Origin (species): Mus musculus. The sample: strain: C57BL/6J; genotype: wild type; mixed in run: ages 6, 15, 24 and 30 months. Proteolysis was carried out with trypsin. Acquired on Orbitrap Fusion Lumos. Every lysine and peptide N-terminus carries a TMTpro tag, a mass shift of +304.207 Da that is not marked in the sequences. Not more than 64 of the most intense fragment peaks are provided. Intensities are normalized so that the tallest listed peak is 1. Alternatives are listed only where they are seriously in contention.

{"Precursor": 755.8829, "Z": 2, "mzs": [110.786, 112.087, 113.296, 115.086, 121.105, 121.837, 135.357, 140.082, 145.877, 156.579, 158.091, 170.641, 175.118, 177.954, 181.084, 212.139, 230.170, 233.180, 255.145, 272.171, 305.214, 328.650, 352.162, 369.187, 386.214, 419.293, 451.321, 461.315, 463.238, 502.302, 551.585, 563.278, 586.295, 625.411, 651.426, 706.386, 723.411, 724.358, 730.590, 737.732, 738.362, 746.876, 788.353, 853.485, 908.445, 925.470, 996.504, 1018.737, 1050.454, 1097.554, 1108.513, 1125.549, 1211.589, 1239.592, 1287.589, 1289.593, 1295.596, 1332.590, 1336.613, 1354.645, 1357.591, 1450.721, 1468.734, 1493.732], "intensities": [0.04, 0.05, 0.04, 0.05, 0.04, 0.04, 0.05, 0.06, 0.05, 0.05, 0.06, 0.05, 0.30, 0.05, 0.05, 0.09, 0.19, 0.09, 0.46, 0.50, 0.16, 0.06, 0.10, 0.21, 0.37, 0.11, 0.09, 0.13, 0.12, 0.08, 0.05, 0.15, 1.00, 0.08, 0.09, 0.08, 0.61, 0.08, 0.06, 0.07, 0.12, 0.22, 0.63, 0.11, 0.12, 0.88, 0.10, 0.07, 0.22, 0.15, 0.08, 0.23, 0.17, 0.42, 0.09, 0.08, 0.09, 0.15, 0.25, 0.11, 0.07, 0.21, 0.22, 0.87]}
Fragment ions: 112.087 (Imm-R-NH3), 158.091 (y1-NH3), 175.118 (y1), 255.145 (y2-NH3), 272.171 (y2), 305.214 (cleaved tag), 369.187 (y3-NH3), 386.214 (y3), 461.315 (b1), 463.238 (b5²⁺), 563.278 (b7²⁺), 586.295 (y5), 706.386 (b3-NH3), 723.411 (b3), 746.876 (prec-H2O²⁺), 788.353 (y7), 908.445 (b5-NH3), 925.470 (b5), 996.504 (b6), 1050.454 (y9), 1097.554 (a7), 1108.513 (b7-NH3), 1125.549 (b7), 1211.589 (a8), 1239.592 (b8)
Peptide candidates:
1) RFDSDAENPR - 0.99
Calculated monoisotopic mass: 1509.7497 Da | Mass error: +1.1 ppm | Peptide ends: one end was not made by the enzyme